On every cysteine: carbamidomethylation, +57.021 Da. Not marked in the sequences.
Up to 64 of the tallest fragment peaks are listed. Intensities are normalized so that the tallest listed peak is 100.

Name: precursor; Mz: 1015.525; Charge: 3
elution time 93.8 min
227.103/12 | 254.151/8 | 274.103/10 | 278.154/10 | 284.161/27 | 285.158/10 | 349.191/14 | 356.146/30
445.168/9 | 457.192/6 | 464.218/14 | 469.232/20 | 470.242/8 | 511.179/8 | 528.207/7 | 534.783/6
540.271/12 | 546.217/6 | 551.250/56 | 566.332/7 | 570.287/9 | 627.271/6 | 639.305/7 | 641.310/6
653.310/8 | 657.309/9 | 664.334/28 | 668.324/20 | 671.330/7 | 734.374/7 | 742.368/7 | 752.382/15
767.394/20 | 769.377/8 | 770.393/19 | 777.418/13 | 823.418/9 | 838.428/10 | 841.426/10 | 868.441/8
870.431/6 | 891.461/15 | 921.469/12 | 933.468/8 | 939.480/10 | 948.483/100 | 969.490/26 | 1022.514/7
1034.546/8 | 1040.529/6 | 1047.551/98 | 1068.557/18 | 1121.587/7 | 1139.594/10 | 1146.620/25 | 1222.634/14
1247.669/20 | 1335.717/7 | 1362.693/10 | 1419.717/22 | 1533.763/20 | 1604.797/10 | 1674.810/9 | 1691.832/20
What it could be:
1. VTTPEEIAQVATISANGDTVVGNLISDAMK 0.99
PTMs: none | Chemical formula: C129H218N34O48S | Calculated mass: 3043.5383 Da | Share of listed intensity explained: 79% | Backbone bonds with an ion: 22 of 29 | Precursor neutral mass: 3043.553 Da
Peak labels: 227.10 internal-PE, 274.10 internal-GDT, 278.15 y2, 284.16 b3-H2O, 285.16 internal-GNL, 349.19 y3, 356.15 internal-PEE, 457.19 internal-TPEE, 464.22 y4, 469.23 internal-PEEI, 540.27 internal-PEEIA, 551.25 y5, 639.31 b6-H2O, 657.31 b6, 664.33 y6, 668.32 internal-PEEIAQ, 752.38 b7-H2O, 770.39 b7, 777.42 y7, 823.42 b8-H2O, 841.43 b8, 891.46 y8, 948.48 y9, 969.49 b9, 1047.55 y10, 1068.56 b10, 1121.59 b11-H2O, 1139.59 b11, 1146.62 y11, 1222.63 b12-H2O, 1247.67 y12, 1335.72 b13-H2O, 1362.69 y13, 1419.72 y14, 1533.76 y15, 1604.80 y16, 1674.81 y17-NH3, 1691.83 y17

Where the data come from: The proteins were cleaved with trypsin. These are HCD spectra.